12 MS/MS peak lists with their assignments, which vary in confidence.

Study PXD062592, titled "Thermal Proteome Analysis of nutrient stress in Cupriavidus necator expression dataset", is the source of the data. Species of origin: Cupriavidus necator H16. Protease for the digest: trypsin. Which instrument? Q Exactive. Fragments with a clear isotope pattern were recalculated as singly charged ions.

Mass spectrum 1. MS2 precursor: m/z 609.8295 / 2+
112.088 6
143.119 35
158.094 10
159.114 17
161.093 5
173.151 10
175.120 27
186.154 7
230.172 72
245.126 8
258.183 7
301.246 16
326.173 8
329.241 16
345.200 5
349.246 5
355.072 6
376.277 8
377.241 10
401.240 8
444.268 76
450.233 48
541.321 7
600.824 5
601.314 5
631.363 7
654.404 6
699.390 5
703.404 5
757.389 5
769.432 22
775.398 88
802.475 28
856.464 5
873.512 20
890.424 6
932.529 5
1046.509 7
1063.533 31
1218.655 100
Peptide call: (tmt)-VDPLDSTSR
Conf.: 99%
Calculated monoisotopic mass: 1217.6455 Da
Peak annotations:
175.12: y1
450.23: y4
775.40: y7
890.42: y8
329.24: b1
444.27: b2
541.32: b3
654.40: b4
769.43: b5
856.46: b6
158.09: y1-NH3
245.13: y2-NH3
757.39: y7-H2O
301.25: a1
600.82: precursor-H2O++
601.31: precursor-NH3++
1218.66: precursor
326.17: int. DPL
112.09: Imm-R-NH3
230.17: intact tag

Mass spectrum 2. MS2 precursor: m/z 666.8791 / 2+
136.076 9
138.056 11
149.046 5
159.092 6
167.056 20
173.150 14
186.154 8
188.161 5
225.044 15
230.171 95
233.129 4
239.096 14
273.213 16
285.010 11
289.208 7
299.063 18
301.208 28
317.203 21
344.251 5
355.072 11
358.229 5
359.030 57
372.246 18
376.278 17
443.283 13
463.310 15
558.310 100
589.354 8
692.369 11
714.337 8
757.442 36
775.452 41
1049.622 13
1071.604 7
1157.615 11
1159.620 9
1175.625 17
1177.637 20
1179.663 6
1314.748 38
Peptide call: (tmt)-AAADP(ox)AQSK(tmt)
Conf.: 60%
Other candidates: something else [40%]
Peak annotations:
376.28: y1
463.31: y2
775.45: y5
301.21: b1
372.25: b2
443.28: b3
558.31: b4
757.44: y5-H2O
273.21: a1
344.25: a2
230.17: intact tag

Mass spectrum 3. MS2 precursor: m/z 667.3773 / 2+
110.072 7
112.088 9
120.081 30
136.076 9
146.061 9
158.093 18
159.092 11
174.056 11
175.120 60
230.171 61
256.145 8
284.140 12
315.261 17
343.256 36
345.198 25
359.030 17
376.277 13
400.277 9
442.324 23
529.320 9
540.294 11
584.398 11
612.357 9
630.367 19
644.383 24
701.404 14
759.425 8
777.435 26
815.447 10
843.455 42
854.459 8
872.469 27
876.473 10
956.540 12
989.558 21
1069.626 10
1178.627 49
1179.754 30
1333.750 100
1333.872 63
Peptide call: (tmt)-DIATFPWVR
Conf.: 99%
Calculated monoisotopic mass: 1332.7393 Da
Peak annotations:
175.12: y1
876.47: y7
989.56: y8
345.20: b1
529.32: b3
630.37: b4
777.44: b5
158.09: y1-NH3
540.29: y4-NH3
612.36: b4-H2O
759.43: b5-H2O
1333.75: precursor
112.09: Imm-R-NH3
120.08: Imm-F
159.09: Imm-W
230.17: intact tag

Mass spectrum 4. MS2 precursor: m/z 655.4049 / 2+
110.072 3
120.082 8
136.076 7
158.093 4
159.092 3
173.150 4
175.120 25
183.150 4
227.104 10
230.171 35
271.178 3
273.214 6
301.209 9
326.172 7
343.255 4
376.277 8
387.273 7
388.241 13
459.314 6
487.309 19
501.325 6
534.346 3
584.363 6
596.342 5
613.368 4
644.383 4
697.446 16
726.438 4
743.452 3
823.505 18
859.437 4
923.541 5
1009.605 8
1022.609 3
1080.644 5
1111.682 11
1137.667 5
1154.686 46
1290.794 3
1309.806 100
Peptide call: (tmt)-ASVPIPEVIR
Conf.: 99%
Calculated monoisotopic mass: 1308.7968 Da
Peak annotations:
175.12: y1
387.27: y3
613.37: y5
823.51: y7
1009.61: y9
301.21: b1
388.24: b2
487.31: b3
584.36: b4
697.45: b5
923.54: b7
1022.61: b8
158.09: y1-NH3
271.18: y2-NH3
596.34: y5-NH3
273.21: a1
459.31: a3
1309.81: precursor
326.17: int. PEV
230.17: intact tag

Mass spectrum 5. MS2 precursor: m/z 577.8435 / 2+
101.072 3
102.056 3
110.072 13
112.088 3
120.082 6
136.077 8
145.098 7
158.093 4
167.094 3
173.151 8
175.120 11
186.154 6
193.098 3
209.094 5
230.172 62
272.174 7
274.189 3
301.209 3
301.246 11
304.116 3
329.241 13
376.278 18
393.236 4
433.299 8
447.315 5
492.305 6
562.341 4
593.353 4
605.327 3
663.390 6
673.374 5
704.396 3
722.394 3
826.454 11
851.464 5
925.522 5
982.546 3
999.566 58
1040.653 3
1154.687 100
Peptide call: no peptide assigned

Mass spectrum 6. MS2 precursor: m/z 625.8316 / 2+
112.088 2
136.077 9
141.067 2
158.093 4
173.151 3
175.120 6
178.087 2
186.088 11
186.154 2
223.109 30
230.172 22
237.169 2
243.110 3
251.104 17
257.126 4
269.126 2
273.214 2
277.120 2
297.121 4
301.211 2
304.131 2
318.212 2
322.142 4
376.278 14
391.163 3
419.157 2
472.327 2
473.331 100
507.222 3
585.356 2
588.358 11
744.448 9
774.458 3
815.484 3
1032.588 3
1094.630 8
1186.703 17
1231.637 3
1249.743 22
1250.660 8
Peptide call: SYANAGVDPK(tmt)
Conf.: 99%
Calculated monoisotopic mass: 1249.6506 Da
Peak annotations:
376.28: y1
473.33: y2
588.36: y3
744.45: y5
815.48: y6
251.10: b2
322.14: b3
507.22: b5
304.13: b3-H2O
419.16: b4-NH3
223.11: a2
1250.66: precursor
158.09: int. AN-CO
186.09: int. AN
243.11: int. NAG
257.13: int. ANA
136.08: Imm-Y
230.17: intact tag

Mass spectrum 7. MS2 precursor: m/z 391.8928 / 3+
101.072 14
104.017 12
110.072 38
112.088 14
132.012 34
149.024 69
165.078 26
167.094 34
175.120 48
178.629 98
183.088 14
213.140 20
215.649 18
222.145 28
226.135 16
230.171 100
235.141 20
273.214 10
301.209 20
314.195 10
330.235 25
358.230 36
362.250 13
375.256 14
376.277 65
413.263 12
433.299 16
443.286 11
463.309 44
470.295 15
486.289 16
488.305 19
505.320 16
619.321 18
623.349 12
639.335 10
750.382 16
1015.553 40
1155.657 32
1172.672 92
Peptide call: (tmt)-AGQQEVRR isolated at M+1
Conf.: 80%
Other candidates: (tmt)-AGQQ(deam)EVRR [10%]
Deamidation and a 13C precursor both add about 1 Da.
Peak annotations, taking the likeliest candidate:
175.12: y1
215.65: y3++
301.21: b1
358.23: b2
486.29: b3
314.20: y2-NH3
413.26: y3-NH3
273.21: a1
330.24: a2
1172.67: precursor
101.07: Imm-Q
112.09: Imm-R-NH3
230.17: intact tag

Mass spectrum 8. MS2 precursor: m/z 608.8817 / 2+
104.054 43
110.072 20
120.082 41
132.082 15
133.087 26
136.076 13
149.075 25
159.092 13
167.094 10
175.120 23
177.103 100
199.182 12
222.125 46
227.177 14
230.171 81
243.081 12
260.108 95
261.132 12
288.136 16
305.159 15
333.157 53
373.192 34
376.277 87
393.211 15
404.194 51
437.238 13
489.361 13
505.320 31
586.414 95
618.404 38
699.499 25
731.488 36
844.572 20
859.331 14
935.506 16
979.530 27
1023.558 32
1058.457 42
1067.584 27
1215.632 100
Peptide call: MQIILLEK(tmt)
Conf.: 99%
Calculated monoisotopic mass: 1215.7464 Da
Peak annotations:
376.28: y1
505.32: y2
618.40: y3
731.49: y4
844.57: y5
260.11: b2
373.19: b3
243.08: b2-NH3
104.05: Imm-M
230.17: intact tag

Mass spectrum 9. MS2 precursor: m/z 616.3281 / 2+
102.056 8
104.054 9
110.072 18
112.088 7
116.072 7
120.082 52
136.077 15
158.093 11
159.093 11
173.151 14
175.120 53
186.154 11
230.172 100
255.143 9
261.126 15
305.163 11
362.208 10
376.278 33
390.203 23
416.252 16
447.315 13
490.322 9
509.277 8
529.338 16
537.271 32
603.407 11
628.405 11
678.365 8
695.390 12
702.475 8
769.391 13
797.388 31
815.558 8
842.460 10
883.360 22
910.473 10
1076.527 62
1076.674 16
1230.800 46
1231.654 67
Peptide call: (tmt)-C(cam)FPYIFR
Conf.: 99%
Calculated monoisotopic mass: 1230.6422 Da
Peak annotations:
175.12: y1
695.39: y5
842.46: y6
390.20: b1
537.27: b2
797.39: b4
910.47: b5
158.09: y1-NH3
305.16: y2-NH3
678.37: y5-NH3
362.21: a1
509.28: a2
769.39: a4
1231.65: precursor
112.09: Imm-R-NH3
120.08: Imm-F
136.08: Imm-Y
230.17: intact tag

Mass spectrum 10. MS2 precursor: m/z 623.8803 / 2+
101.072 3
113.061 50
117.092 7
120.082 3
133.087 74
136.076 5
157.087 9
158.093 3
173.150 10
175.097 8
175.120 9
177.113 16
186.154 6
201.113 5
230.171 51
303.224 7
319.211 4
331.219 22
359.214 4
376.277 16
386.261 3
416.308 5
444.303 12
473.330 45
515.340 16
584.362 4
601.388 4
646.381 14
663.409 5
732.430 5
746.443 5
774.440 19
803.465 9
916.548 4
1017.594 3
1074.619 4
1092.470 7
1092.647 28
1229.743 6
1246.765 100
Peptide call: (tmt)-TIAMQPK(tmt)
Conf.: 99%
Calculated monoisotopic mass: 1245.7521 Da
Peak annotations:
376.28: y1
473.33: y2
601.39: y3
732.43: y4
803.47: y5
916.55: y6
331.22: b1
444.30: b2
515.34: b3
646.38: b4
774.44: b5
584.36: y3-NH3
303.22: a1
416.31: a2
746.44: a5
1246.77: precursor
101.07: Imm-Q
230.17: intact tag

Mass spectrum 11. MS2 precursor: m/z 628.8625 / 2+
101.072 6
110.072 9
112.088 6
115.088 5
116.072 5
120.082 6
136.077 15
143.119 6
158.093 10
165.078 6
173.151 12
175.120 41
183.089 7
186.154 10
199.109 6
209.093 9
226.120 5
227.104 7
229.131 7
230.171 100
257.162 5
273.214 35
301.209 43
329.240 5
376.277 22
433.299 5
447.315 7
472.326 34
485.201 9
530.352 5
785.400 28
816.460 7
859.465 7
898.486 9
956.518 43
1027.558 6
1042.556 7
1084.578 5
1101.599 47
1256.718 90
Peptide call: (tmt)-APGGSADLLAR
Conf.: 99%
Calculated monoisotopic mass: 1255.7087 Da
Peak annotations:
175.12: y1
472.33: y4
859.47: y9
956.52: y10
301.21: b1
785.40: b7
898.49: b8
158.09: y1-NH3
229.13: y2-NH3
273.21: a1
1256.72: precursor
485.20: int. PGGSAD
112.09: Imm-R-NH3
230.17: intact tag

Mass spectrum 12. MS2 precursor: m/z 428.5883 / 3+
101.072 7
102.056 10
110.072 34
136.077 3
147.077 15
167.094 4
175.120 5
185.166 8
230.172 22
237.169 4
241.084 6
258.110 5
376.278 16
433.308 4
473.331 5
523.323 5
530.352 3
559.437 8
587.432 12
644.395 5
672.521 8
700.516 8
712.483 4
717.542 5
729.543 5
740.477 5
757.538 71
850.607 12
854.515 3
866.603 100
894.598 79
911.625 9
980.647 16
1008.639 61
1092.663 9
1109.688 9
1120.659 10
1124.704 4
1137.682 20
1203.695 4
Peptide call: (tmt)-K(tmt)LGHNEQ
Conf.: 98%
Calculated monoisotopic mass: 1282.7399 Da
Peak annotations:
147.08: y1
587.43: b1
700.52: b2
757.54: b3
894.60: b4
1008.64: b5
1137.68: b6
258.11: y2-H2O
1120.66: b6-NH3
559.44: a1
672.52: a2
729.54: a3
866.60: a4
980.65: a5
1109.69: a6
101.07: Imm-Q
102.06: Imm-E
110.07: Imm-H
230.17: intact tag